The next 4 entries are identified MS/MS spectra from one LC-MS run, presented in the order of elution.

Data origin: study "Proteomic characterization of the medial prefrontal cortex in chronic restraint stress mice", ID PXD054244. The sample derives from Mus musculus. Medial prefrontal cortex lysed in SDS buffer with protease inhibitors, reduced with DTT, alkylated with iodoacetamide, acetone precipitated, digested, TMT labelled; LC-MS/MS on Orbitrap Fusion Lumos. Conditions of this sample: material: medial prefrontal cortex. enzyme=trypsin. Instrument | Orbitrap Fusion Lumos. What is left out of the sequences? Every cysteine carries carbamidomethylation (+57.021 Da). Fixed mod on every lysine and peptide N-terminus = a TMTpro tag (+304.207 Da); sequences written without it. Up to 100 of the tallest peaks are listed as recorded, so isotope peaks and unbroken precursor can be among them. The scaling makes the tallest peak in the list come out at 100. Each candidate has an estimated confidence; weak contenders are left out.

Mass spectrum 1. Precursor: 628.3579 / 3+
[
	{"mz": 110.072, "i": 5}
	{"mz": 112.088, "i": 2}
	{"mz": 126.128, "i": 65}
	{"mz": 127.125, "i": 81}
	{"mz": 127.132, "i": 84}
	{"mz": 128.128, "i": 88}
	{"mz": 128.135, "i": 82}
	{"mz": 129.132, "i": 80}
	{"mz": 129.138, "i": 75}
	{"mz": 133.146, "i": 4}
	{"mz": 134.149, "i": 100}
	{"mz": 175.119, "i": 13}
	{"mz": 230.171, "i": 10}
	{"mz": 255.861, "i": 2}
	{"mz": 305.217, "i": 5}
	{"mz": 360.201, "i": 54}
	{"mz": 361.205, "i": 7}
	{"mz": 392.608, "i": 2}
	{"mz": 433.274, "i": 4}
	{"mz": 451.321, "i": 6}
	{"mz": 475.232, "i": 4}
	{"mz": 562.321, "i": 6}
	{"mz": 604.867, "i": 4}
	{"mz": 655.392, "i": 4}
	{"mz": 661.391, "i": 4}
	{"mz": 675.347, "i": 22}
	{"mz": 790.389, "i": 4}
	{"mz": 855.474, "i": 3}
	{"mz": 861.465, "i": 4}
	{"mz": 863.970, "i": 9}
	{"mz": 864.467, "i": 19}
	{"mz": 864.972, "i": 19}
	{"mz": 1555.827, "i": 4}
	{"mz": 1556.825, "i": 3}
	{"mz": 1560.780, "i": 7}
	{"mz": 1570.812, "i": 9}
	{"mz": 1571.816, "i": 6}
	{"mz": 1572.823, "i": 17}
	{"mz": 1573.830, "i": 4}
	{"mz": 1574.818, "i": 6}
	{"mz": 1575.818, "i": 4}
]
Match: QEVKDTVDGQR [very strong]
Modifications: only the fixed ones; Mass error: +6.0 ppm; Observed mass: 1882.052 Da; Order taken from the database: G9-Q10
Ions assigned: 175.119 is y1, 360.201 is y3, 475.232 is y4, 675.347 is y6, 790.389 is y7, 433.274 is b1, 562.321 is b2, 661.391 is b3, 604.867 is b5(2+), 655.392 is b6(2+), 112.088 is immonium R-NH3, 305.217 is tag ion, 126.128 is reporter, 127.125 is reporter, 127.132 is reporter, 128.128 is reporter, 128.135 is reporter, 129.132 is reporter, 129.138 is reporter, 133.146 is reporter, 134.149 is reporter, 361.205 is y3 13C

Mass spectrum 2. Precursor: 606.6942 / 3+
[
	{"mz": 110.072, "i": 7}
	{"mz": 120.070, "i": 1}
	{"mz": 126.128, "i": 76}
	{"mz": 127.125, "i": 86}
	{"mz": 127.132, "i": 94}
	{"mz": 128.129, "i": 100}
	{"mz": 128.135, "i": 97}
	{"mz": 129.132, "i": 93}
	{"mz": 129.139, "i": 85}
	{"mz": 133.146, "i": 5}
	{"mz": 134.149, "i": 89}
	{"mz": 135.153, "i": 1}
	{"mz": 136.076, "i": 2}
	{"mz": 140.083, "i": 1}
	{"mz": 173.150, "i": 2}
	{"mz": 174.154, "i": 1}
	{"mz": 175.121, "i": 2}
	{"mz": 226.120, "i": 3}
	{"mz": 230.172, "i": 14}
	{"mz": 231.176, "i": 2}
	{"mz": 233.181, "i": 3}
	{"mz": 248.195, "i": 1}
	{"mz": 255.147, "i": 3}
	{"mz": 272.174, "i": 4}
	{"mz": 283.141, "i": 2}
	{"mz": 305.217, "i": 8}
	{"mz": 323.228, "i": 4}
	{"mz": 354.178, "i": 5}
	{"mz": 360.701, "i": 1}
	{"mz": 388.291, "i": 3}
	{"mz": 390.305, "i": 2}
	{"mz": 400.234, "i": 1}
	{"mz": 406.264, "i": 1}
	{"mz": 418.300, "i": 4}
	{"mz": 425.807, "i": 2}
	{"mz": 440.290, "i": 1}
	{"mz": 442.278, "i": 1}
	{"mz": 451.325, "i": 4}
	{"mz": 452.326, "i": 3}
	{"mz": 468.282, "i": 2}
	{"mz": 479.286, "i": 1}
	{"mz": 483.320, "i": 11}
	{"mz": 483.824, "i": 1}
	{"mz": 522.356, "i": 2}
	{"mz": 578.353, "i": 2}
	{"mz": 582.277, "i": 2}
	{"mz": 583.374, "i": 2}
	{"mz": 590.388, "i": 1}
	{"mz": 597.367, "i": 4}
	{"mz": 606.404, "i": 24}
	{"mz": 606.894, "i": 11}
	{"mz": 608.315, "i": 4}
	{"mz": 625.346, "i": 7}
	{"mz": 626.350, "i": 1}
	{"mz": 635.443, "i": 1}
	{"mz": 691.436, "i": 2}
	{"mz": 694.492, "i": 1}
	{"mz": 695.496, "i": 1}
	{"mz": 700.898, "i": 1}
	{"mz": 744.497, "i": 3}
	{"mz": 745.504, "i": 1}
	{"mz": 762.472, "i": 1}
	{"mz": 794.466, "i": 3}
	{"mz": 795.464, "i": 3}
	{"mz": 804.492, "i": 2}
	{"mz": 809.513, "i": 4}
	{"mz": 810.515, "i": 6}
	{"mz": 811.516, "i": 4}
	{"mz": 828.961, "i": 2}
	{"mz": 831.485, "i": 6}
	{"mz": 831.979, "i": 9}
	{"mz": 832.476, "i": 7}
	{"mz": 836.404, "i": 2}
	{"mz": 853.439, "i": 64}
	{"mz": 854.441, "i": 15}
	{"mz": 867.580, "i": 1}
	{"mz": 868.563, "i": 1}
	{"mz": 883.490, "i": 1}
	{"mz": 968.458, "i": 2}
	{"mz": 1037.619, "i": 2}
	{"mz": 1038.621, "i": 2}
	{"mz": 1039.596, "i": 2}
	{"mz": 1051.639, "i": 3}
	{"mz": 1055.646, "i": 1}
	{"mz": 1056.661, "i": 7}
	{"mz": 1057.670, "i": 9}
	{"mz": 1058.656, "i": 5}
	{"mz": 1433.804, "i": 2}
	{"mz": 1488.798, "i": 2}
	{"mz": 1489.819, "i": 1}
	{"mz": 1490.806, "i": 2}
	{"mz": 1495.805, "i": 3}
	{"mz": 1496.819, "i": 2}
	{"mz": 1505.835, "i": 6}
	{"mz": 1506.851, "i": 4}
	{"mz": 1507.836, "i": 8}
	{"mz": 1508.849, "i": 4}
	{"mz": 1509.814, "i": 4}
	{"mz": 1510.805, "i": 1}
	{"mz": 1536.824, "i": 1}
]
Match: IKDPMPQGAPR [very strong]
Modifications: only the fixed ones; Mass error: +7.1 ppm; Observed mass: 1817.061 Da; Order taken from the database: P4-M5, P6-Q7, G8-A9
Ions assigned: 175.121 is y1, 272.174 is y2, 400.234 is y4, 625.346 is y6, 853.439 is y8, 968.458 is y9, 700.898 is y10(2+), 418.300 is b1, 425.807 is b2(2+), 483.320 is b3(2+), 597.367 is b5(2+), 255.147 is y2-NH3, 608.315 is y6-NH3, 836.404 is y8-NH3, 390.305 is a1, 226.120 is int(GAP), 283.141 is int(PQG), 354.178 is int(PQGA), 582.277 is int(PMPQGA), 305.217 is tag ion, 126.128 is reporter, 127.125 is reporter, 127.132 is reporter, 128.129 is reporter, 128.135 is reporter, 129.132 is reporter, 129.139 is reporter, 133.146 is reporter, 134.149 is reporter, 135.153 is reporter, 483.824 is b3(2+) 13C, 626.350 is y6 13C, 854.441 is y8 13C

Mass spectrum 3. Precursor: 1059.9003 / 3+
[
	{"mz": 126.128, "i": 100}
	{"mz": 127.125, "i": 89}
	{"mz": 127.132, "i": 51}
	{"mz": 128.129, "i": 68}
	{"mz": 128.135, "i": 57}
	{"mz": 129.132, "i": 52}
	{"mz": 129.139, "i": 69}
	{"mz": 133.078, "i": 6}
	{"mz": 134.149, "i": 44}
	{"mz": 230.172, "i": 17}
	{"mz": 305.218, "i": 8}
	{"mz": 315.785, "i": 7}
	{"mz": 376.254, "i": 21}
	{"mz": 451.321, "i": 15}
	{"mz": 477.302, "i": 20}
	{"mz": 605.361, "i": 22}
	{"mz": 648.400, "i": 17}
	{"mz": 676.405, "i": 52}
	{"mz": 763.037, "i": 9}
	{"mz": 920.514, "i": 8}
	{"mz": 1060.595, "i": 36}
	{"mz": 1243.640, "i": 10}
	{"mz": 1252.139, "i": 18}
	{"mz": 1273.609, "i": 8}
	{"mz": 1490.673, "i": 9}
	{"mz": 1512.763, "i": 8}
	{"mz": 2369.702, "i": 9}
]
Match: ATAGAPPDSSLVTYELHSRPEQDK [strong]
Modifications: only the fixed ones; Mass error: +6.0 ppm; Observed mass: 3176.679 Da; Order taken from the database: A3-G4, P6-R19, P20-D23
Ions assigned: 451.321 is y1, 920.514 is y5, 376.254 is b1, 477.302 is b2, 605.361 is b4, 676.405 is b5, 648.400 is a5, 305.218 is tag ion, 126.128 is reporter, 127.125 is reporter, 127.132 is reporter, 128.129 is reporter, 128.135 is reporter, 129.132 is reporter, 129.139 is reporter, 134.149 is reporter

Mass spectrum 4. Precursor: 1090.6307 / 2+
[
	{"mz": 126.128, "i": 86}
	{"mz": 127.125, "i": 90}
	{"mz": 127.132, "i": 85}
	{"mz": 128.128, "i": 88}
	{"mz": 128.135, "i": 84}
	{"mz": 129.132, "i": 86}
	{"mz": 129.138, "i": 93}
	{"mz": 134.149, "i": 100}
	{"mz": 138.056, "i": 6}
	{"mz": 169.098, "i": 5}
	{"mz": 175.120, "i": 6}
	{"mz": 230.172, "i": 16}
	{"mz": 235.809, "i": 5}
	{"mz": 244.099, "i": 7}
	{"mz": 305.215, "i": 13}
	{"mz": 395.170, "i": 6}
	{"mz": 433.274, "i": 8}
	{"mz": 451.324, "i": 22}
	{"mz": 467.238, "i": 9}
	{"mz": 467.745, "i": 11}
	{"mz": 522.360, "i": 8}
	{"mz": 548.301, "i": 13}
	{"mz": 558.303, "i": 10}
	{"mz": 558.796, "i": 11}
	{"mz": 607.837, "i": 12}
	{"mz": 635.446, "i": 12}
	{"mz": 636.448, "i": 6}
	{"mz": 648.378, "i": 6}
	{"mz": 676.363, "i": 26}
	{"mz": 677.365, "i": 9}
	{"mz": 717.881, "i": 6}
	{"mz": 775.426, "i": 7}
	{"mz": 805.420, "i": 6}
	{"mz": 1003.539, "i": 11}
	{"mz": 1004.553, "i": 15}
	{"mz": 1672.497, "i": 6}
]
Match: QDQVLDVSGADILAK [very strong]
Modifications: only the fixed ones; Mass error: +5.6 ppm; Observed mass: 2179.247 Da; Order taken from the database: L5-D6, V7-I12
Ions assigned: 451.324 is y1, 522.360 is y2, 635.446 is y3, 433.274 is b1, 548.301 is b2, 676.363 is b3, 775.426 is b4, 1003.539 is b6, 305.215 is tag ion, 126.128 is reporter, 127.125 is reporter, 127.132 is reporter, 128.128 is reporter, 128.135 is reporter, 129.132 is reporter, 129.138 is reporter, 134.149 is reporter, 636.448 is y3 13C, 677.365 is b3 13C